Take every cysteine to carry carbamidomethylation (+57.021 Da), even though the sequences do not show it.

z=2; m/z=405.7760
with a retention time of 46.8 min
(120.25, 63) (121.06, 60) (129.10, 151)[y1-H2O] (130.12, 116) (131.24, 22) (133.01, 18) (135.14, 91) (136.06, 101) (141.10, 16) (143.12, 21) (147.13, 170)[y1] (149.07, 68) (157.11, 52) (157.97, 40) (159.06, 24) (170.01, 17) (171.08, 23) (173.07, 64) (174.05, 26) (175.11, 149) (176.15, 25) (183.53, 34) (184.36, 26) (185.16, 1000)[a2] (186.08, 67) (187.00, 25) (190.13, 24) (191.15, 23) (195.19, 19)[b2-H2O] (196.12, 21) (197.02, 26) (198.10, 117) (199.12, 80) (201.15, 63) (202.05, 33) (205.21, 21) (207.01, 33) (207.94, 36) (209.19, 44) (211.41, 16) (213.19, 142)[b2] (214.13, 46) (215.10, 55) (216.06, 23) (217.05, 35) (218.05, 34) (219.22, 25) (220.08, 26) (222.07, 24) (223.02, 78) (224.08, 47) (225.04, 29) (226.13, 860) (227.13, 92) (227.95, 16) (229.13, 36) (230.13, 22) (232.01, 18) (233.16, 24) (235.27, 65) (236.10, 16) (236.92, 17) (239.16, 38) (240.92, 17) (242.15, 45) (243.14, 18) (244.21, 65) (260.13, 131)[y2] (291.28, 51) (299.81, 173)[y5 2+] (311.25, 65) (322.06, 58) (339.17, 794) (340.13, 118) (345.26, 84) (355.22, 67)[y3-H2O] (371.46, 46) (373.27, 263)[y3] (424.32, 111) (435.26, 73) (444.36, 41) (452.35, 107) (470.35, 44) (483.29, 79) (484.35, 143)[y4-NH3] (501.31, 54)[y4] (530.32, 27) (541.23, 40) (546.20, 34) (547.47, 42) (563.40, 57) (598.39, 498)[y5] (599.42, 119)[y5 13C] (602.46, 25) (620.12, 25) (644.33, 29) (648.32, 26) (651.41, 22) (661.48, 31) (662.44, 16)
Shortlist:
1. VIPQLLK	99%
Mass error: -0.0 ppm | Backbone bonds with an ion: 5 of 6 | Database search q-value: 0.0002 | Protein's organism: Mycolicibacterium smegmatis | Observed mass: 809.537 Da

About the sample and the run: The sample comes from Mycolicibacterium smegmatis. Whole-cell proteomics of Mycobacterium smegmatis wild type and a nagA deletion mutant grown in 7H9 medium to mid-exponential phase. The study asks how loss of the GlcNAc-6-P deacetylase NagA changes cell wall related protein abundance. Sample details: material: whole cells; medium: Middlebrook 7H9; time: mid-exponential phase (OD600 0.8); genotype: nagA deletion mutant. Peptides were generated by digestion with trypsin. Spectra from Orbitrap Fusion. Fragment m/z values are accurate only to about 0.5.